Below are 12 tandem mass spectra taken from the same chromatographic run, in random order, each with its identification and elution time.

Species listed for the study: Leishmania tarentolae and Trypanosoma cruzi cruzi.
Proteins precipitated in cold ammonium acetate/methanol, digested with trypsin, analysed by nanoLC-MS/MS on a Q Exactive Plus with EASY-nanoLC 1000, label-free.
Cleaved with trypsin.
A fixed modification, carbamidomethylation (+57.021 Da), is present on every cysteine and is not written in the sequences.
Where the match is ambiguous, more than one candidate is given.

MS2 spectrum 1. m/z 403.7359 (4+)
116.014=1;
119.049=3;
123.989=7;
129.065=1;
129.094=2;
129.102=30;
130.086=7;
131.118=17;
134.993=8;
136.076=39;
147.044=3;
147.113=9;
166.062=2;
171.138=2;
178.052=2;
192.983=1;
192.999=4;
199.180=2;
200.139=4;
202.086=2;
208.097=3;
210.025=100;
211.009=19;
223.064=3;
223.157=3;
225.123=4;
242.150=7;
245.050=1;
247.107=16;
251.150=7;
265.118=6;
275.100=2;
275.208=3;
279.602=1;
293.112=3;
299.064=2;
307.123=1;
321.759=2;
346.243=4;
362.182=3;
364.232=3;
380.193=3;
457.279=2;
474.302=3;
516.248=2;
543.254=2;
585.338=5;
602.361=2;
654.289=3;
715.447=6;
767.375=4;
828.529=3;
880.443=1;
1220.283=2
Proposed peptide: LQYELHLLQQAKK (confident, 99%)
Matched peaks: 129.10 = y1-H2O+ | 130.09 = y1-NH3+ | 136.08 = Imm-Y | 147.11 = y1+ | 225.12 = b2-NH3+ | 242.15 = b2+ | 275.21 = y2+ | 346.24 = y3+ | 362.18 = int(ELH-H2O) | 364.23 = int(LHL) | 380.19 = int(ELH) | 457.28 = y4-NH3+ | 474.30 = y4+ | 516.25 = b4-H2O+ | 543.25 = int(YELH) | 585.34 = y5-NH3+ | 602.36 = y5+ | 715.45 = y6+ | 767.38 = b6-NH3+ | 828.53 = y7+ | 880.44 = b7-NH3+
Eluted at 84.9 min

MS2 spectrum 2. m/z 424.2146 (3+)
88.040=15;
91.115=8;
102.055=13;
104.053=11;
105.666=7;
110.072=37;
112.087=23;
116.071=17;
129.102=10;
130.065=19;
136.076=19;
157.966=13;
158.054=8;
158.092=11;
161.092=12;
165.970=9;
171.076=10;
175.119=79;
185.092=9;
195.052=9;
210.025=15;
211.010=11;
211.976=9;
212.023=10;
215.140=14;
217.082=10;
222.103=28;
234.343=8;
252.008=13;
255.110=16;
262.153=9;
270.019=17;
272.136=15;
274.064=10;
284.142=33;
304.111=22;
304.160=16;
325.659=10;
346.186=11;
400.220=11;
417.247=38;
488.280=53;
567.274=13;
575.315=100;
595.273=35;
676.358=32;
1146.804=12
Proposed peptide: DRWHTSALER (confident, 99%)
Matched peaks: 88.04 = a1+ | 102.06 = Imm-E | 110.07 = Imm-H | 112.09 = Imm-R-NH3 | 158.09 = y1-NH3+ | 175.12 = y1+ | 255.11 = b2-NH3+ | 272.14 = b2+ | 304.16 = y2+ | 400.22 = y3-NH3+ | 417.25 = y3+ | 488.28 = y4+ | 575.32 = y5+ | 595.27 = b4+ | 676.36 = y6+
Eluted at 53.0 min

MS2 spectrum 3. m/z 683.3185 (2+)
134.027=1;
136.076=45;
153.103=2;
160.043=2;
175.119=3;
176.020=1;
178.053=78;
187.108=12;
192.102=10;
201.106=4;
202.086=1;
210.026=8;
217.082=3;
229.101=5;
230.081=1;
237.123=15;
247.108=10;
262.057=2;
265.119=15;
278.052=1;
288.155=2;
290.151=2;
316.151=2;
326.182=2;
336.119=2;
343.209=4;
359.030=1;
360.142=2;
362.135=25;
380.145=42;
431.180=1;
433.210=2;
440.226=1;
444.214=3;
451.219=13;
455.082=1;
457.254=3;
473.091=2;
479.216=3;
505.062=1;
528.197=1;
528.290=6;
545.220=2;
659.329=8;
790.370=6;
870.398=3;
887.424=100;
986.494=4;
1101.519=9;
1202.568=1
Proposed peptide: YTDVPMMANPAR (confident, 99%)
Matched peaks: 136.08 = Imm-Y | 175.12 = y1+ | 201.11 = int(PM-CO) | 217.08 = int(TD) | 229.10 = int(PM) | 237.12 = a2+ | 247.11 = b2-H2O+ | 265.12 = b2+ | 316.15 = int(TDV) | 326.18 = y3-NH3+ | 343.21 = y3+ | 360.14 = int(PMM) | 362.14 = b3-H2O+ | 380.15 = b3+ | 431.18 = int(PMMA) | 440.23 = y4-NH3+ | 444.21 = y8++ | 451.22 = a4+ | 457.25 = y4+ | 479.22 = b4+ | 528.29 = y5+ | 545.22 = int(PMMAN) | 659.33 = y6+ | 790.37 = y7+ | 870.40 = y8-NH3+ | 887.42 = y8+ | 986.49 = y9+ | 1101.52 = y10+ | 1202.57 = y11+
Eluted at 84.4 min

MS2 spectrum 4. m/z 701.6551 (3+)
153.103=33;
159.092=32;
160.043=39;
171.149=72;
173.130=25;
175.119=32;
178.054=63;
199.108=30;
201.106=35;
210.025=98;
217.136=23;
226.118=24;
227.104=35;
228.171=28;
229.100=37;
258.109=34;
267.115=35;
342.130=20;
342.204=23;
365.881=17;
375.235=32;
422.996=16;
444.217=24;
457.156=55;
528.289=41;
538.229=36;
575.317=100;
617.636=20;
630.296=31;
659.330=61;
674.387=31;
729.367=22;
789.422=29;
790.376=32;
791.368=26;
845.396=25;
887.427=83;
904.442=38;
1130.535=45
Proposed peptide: MLQEQVDEPEDDVAESIR (confident, 99%)
Matched peaks: 175.12 = y1+ | 217.14 = a2+ | 342.13 = int(DEP) | 375.24 = y3+ | 444.22 = y8-NH3++ | 457.16 = int(PEDD) | 575.32 = y5+ | 630.30 = b5+ | 674.39 = y6+ | 729.37 = b6+ | 789.42 = y7+ | 887.43 = y8-NH3+ | 904.44 = y8+ | 1130.54 = y10+
Eluted at 104.5 min

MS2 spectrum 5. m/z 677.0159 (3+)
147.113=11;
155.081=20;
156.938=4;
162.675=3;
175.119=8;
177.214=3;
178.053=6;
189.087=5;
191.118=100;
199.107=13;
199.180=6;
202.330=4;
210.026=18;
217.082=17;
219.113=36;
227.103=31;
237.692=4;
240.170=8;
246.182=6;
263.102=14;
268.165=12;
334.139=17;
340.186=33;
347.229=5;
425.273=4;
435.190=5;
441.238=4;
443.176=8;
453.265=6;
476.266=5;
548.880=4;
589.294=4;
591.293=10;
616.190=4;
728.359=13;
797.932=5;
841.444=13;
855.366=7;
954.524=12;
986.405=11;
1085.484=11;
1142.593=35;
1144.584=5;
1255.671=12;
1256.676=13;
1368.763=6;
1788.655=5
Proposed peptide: AFDTPELIGMLLHDETVK (confident, 99%)
Matched peaks: 147.11 = y1+ | 189.09 = int(DT-CO) | 191.12 = a2+ | 199.11 = int(TP) | 217.08 = int(DT) | 219.11 = b2+ | 227.10 = int(PE) | 246.18 = y2+ | 263.10 = int(FD) | 334.14 = b3+ | 340.19 = int(PEL) | 347.23 = y3+ | 435.19 = b4+ | 441.24 = int(TPEL) | 443.18 = int(DTPE) | 476.27 = y4+ | 591.29 = y5+ | 728.36 = y6+ | 797.93 = y14++ | 841.44 = y7+ | 954.52 = y8+ | 1142.59 = y10+ | 1255.67 = y11+ | 1256.68 = y11+ iso1 | 1368.76 = y12+
Probable second peptide in the scan: GPIVMELDCYR, 2+, precursor 676.82. Ions: 155.08 = b2+ | 175.12 = y1+ | 268.17 = b3+ | 855.37 = y6+ | 986.41 = y7+ | 1085.48 = y8+
Eluted at 137.7 min

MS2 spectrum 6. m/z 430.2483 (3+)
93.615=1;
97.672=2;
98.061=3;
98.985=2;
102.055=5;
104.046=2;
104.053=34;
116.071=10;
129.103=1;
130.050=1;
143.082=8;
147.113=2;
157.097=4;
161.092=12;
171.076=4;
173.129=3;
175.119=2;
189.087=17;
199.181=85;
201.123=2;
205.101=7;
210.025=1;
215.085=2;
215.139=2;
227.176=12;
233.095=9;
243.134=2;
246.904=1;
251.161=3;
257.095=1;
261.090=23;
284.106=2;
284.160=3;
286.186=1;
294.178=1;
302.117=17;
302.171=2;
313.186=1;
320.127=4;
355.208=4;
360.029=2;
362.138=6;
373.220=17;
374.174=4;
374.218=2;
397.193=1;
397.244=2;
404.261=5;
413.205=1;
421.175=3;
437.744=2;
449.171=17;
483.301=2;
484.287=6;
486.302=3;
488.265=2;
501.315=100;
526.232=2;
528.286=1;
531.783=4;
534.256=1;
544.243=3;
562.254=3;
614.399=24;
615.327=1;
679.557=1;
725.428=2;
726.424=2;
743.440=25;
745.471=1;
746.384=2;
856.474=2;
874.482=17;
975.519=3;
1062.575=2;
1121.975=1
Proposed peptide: LISTMEIPTRK (confident, 99%)
Matched peaks: 102.06 = Imm-E | 104.05 = Imm-M | 129.10 = y1-H2O+ | 147.11 = y1+ | 161.09 = int(ST-CO) | 171.08 = int(ST-H2O) | 173.13 = int(IS-CO) | 189.09 = int(ST) | 199.18 = a2+ | 201.12 = int(IS) | 205.10 = int(TM-CO) | 215.09 = int(TM-H2O) | 215.14 = int(EI-CO) | 227.18 = b2+ | 233.10 = int(TM) | 243.13 = int(EI) | 251.16 = y4++ | 261.09 = int(ME) | 284.16 = int(IST-H2O) | 286.19 = y2-NH3+ | 302.12 = int(STM-H2O) | 302.17 = int(IST) | 320.13 = int(STM) | 355.21 = int(PTR) | 362.14 = int(TME) | 374.17 = int(MEI) | 397.24 = b4-H2O+ | 404.26 = y3+ | 437.74 = y7++ | 449.17 = int(STME) | 483.30 = y4-H2O+ | 484.29 = y4-NH3+ | 488.27 = y8++ | 501.32 = y4+ | 528.29 = b5-H2O+ | 531.78 = y9++ | 614.40 = y5+ | 725.43 = y6-H2O+ | 743.44 = y6+ | 856.47 = y7-H2O+ | 874.48 = y7+
Eluted at 71.5 min

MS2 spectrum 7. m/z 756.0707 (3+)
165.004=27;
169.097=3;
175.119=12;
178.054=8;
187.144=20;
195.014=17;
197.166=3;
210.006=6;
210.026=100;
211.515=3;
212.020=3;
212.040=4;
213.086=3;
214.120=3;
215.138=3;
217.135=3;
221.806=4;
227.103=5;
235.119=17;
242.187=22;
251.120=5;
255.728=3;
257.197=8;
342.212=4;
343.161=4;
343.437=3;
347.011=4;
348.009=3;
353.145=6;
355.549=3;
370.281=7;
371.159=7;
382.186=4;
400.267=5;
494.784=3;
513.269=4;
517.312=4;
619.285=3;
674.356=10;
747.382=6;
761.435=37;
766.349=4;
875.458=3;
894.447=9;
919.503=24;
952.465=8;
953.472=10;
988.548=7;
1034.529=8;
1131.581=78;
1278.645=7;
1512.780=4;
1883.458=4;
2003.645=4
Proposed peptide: IKKGPETPHFPDGTPFTQIR (confident, 99%)
Matched peaks: 175.12 = y1+ | 242.19 = b2+ | 370.28 = b3+ | 371.16 = int(PDGT) | 382.19 = int(PHF) | 494.78 = b9++ | 517.31 = y4+ | 674.36 = b12++ | 761.44 = y6+ | 875.46 = b16++ | 919.50 = y8+ | 988.55 = b9+ | 1034.53 = y9+ | 1131.58 = y10+ | 1278.65 = y11+ | 1512.78 = y13+
Eluted at 93.7 min

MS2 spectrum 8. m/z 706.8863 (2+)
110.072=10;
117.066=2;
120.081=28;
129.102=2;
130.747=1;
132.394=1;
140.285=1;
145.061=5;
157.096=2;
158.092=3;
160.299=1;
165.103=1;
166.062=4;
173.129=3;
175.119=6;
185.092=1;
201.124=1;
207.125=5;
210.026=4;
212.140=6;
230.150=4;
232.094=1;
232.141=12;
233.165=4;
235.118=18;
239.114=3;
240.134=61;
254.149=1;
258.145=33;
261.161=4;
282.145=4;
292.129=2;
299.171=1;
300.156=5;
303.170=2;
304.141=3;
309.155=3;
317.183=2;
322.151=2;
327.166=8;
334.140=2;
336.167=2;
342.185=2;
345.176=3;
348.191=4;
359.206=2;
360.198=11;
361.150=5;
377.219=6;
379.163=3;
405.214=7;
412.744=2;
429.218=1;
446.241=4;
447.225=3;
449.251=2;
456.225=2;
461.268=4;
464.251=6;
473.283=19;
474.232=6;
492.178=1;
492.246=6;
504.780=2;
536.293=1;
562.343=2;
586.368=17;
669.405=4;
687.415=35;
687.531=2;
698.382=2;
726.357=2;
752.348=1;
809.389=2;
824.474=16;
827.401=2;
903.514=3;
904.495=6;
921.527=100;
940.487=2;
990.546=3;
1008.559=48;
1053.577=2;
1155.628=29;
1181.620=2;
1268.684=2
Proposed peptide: GSIFSPHTILQGR (confident, 99%)
Matched peaks: 110.07 = Imm-H | 117.07 = a2+ | 120.08 = Imm-F | 145.06 = b2+ | 157.10 = int(SP-CO) | 158.09 = y1-NH3+ | 173.13 = int(SI-CO) | 175.12 = y1+ | 185.09 = int(SP) | 201.12 = int(SI) | 207.13 = int(PH-CO) | 230.15 = a3+ | 232.14 = y2+ | 233.17 = int(IF-CO) | 235.12 = int(PH) | 239.11 = int(HT) | 240.13 = b3-H2O+ | 258.15 = b3+ | 261.16 = int(IF) | 299.17 = int(LQG) | 304.14 = int(SPH-H2O) | 322.15 = int(SPH) | 336.17 = int(PHT) | 348.19 = int(SIF) | 360.20 = y3+ | 377.22 = a4+ | 405.21 = b4+ | 412.74 = y7++ | 449.25 = int(PHTI) | 461.27 = y8++ | 464.25 = a5+ | 473.28 = y4+ | 474.23 = b5-H2O+ | 492.25 = b5+ | 504.78 = y9++ | 586.37 = y5+ | 669.41 = y6-H2O+ | 687.42 = y6+ | 726.36 = b7+ | 809.39 = b8-H2O+ | 824.47 = y7+ | 827.40 = b8+ | 903.51 = y8-H2O+ | 904.50 = y8-NH3+ | 921.53 = y8+ | 940.49 = b9+ | 990.55 = y9-H2O+ | 1008.56 = y9+ | 1053.58 = b10+ | 1155.63 = y10+
Eluted at 96.1 min

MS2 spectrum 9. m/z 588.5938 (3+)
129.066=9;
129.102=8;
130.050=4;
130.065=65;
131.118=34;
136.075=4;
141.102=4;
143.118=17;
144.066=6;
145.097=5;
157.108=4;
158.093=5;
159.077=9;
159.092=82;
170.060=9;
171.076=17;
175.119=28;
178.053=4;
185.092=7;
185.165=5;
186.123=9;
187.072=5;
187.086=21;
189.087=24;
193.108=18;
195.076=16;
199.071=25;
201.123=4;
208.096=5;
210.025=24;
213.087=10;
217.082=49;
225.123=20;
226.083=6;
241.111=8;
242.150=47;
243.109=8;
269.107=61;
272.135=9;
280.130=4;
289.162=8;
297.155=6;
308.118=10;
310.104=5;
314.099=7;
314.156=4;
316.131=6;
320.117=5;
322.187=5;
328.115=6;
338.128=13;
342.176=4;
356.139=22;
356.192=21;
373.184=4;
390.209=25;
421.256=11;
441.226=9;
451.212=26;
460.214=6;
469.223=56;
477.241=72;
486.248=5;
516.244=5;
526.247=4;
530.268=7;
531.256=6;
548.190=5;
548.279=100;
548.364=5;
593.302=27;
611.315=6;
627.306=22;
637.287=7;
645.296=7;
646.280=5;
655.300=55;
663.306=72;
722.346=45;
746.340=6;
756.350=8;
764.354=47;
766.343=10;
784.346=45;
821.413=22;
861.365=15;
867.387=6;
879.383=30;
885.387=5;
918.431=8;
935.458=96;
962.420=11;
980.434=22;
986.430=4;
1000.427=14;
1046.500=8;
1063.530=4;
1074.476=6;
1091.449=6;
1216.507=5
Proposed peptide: HMSLWETDTDASTNR (confident, 99%)
Matched peaks: 157.11 = y1-H2O+ | 158.09 = y1-NH3+ | 159.08 = int(AS) | 159.09 = Imm-W | 171.08 = int(ST-H2O) | 175.12 = y1+ | 187.07 = int(DA) | 189.09 = int(ST) | 199.07 = int(TD-H2O) | 201.12 = int(SL) | 217.08 = int(TD) | 241.11 = a2+ | 269.11 = b2+ | 272.14 = y2-NH3+ | 289.16 = y2+ | 316.13 = int(WE) | 338.13 = b3-H2O+ | 356.14 = b3+ | 373.18 = y3-NH3+ | 390.21 = y3+ | 441.23 = a4+ | 451.21 = b4-H2O+ | 460.21 = y4-NH3+ | 469.22 = b4+ | 477.24 = y4+ | 516.24 = int(SLWE) | 530.27 = y5-H2O+ | 531.26 = y5-NH3+ | 548.28 = y5+ | 627.31 = a5+ | 637.29 = b5-H2O+ | 645.30 = y6-H2O+ | 646.28 = y6-NH3+ | 655.30 = b5+ | 663.31 = y6+ | 746.34 = y7-H2O+ | 756.35 = a6+ | 764.35 = y7+ | 784.35 = b6+ | 861.37 = y8-H2O+ | 867.39 = b7-H2O+ | 879.38 = y8+ | 885.39 = b7+ | 962.42 = y9-H2O+ | 980.43 = y9+ | 1000.43 = b8+
Eluted at 81.1 min

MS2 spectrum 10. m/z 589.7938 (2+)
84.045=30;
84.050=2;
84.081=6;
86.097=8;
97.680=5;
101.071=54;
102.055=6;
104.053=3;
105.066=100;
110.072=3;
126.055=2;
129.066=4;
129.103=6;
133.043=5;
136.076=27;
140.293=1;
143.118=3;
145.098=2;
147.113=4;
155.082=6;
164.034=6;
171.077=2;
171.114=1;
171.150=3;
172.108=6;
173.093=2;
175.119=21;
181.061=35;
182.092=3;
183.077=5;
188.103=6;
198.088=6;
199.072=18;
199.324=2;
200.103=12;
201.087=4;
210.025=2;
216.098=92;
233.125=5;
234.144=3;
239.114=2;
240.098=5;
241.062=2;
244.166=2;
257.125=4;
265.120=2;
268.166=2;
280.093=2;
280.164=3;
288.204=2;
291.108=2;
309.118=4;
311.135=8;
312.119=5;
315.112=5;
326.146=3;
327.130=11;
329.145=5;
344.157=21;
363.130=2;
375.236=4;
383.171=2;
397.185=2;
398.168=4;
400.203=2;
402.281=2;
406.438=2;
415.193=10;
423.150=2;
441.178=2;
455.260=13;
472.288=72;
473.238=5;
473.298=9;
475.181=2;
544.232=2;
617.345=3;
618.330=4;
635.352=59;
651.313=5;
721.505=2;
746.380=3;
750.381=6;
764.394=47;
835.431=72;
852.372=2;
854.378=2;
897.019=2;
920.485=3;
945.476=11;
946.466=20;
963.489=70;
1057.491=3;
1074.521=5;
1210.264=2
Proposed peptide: SQQAEYPSLR (confident, 99%)
Matched peaks: 84.05 = Imm-E-H2O | 86.10 = Imm-L/I | 101.07 = Imm-Q | 102.06 = Imm-E | 136.08 = Imm-Y | 172.11 = int(QA-CO) | 173.09 = int(AE-CO) | 175.12 = y1+ | 183.08 = int(AE-H2O) | 188.10 = a2+ | 198.09 = b2-H2O+ | 199.07 = b2-NH3+ | 200.10 = int(QA) | 201.09 = int(AE) | 216.10 = b2+ | 257.13 = int(QQ) | 288.20 = y2+ | 311.14 = int(QAE-H2O) | 326.15 = b3-H2O+ | 327.13 = b3-NH3+ | 329.15 = int(QAE) | 344.16 = b3+ | 375.24 = y3+ | 397.19 = b4-H2O+ | 398.17 = b4-NH3+ | 415.19 = b4+ | 455.26 = y4-NH3+ | 472.29 = y4+ | 473.24 = y8-H2O++ | 544.23 = b5+ | 617.35 = y5-H2O+ | 618.33 = y5-NH3+ | 635.35 = y5+ | 746.38 = y6-H2O+ | 764.39 = y6+ | 835.43 = y7+ | 945.48 = y8-H2O+ | 946.47 = y8-NH3+ | 963.49 = y8+ | 1074.52 = y9-NH3+
Probable second peptide in the scan: CPGLVATNMSK, 2+, precursor 589.29. Ions: 147.11 = y1+ | 234.14 = y2+ | 315.11 = b3+ | 651.31 = y6+ | 750.38 = y7+ | 920.49 = y9+
Eluted at 59.8 min

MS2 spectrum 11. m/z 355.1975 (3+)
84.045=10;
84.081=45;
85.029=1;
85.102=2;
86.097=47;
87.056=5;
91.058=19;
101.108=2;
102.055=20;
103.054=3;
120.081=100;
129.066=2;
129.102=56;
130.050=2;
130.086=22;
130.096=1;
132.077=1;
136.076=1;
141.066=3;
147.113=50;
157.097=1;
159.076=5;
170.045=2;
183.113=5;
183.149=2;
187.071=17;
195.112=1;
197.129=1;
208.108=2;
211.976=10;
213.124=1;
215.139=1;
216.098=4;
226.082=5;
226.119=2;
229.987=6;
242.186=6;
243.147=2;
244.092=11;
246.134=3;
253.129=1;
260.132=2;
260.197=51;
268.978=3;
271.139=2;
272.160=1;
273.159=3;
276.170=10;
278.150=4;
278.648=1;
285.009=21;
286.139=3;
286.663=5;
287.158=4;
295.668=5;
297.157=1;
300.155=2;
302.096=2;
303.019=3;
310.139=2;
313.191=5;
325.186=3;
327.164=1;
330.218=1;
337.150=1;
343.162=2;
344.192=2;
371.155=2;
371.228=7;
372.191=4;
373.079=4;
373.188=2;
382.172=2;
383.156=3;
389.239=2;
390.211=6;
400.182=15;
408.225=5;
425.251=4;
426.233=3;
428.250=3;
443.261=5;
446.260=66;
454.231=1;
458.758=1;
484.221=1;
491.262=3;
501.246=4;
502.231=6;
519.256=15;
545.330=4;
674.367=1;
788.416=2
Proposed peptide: FKNEVGEIK (confident, 99%)
Matched peaks: 84.05 = Imm-E-H2O | 84.08 = Imm-K-NH3 | 86.10 = Imm-L/I | 87.06 = Imm-N | 101.11 = Imm-K | 102.06 = Imm-E | 120.08 = Imm-F | 129.10 = y1-H2O+ | 130.09 = y1-NH3+ | 147.11 = y1+ | 157.10 = int(VG) | 159.08 = int(GE-CO) | 187.07 = int(GE) | 216.10 = int(NE-CO) | 226.08 = int(NE-H2O) | 242.19 = y2-H2O+ | 243.15 = int(KN) | 244.09 = int(NE) | 260.13 = b4++ | 260.20 = y2+ | 276.17 = b2+ | 286.14 = int(EVG) | 300.16 = int(GEI) | 343.16 = int(NEV) | 371.23 = y3-H2O+ | 373.19 = b3-NH3+ | 389.24 = y3+ | 390.21 = b3+ | 400.18 = int(NEVG) | 428.25 = y4-H2O+ | 446.26 = y4+ | 458.76 = y8++ | 491.26 = a4+ | 501.25 = b4-H2O+ | 502.23 = b4-NH3+ | 519.26 = b4+ | 545.33 = y5+ | 674.37 = y6+ | 788.42 = y7+
Eluted at 45.1 min

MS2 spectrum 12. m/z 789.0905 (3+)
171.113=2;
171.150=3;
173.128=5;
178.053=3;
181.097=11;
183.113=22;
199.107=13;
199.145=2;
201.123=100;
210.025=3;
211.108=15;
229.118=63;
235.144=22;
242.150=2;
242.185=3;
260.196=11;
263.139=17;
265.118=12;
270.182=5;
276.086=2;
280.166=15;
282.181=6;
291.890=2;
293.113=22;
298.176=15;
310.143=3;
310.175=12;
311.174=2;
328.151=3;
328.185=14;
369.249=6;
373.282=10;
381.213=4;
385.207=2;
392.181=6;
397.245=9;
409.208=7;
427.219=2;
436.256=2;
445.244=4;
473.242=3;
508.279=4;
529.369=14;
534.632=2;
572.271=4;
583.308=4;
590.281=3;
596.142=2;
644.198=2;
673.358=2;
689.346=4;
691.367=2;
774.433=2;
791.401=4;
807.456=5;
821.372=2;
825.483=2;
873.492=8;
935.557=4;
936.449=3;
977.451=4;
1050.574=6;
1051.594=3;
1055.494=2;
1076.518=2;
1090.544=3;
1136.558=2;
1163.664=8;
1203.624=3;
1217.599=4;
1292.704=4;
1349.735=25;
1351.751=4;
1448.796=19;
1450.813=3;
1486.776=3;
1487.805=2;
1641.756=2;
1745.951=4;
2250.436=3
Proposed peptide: EVVYEPTVVGELDKYDGVLLK (confident, 99%)
Matched peaks: 171.11 = int(PT-CO) | 171.15 = int(VV-CO) | 181.10 = int(PT-H2O) | 199.11 = int(PT) | 199.15 = int(VV) | 201.12 = a2+ | 211.11 = b2-H2O+ | 229.12 = b2+ | 235.14 = int(VY-CO) | 242.19 = y2-H2O+ | 260.20 = y2+ | 263.14 = int(VY) | 265.12 = int(YE-CO) | 270.18 = int(GVL) | 280.17 = int(PTV-H2O) | 293.11 = int(YE) | 298.18 = int(PTV) | 310.18 = b3-H2O+ | 328.15 = int(EPT) | 328.19 = b3+ | 373.28 = y3+ | 385.21 = int(VVGE) | 392.18 = int(VYE) | 397.25 = int(PTVV) | 427.22 = int(EPTV) | 473.24 = b4-H2O+ | 529.37 = y5+ | 583.31 = int(PTVVGE) | 774.43 = y14++ | 807.46 = y7+ | 873.49 = y16++ | 935.56 = y8+ | 1050.57 = y9+ | 1163.66 = y10+ | 1292.70 = y11+ | 1349.74 = y12+ | 1448.80 = y13+ | 1745.95 = y16+
Eluted at 133.7 min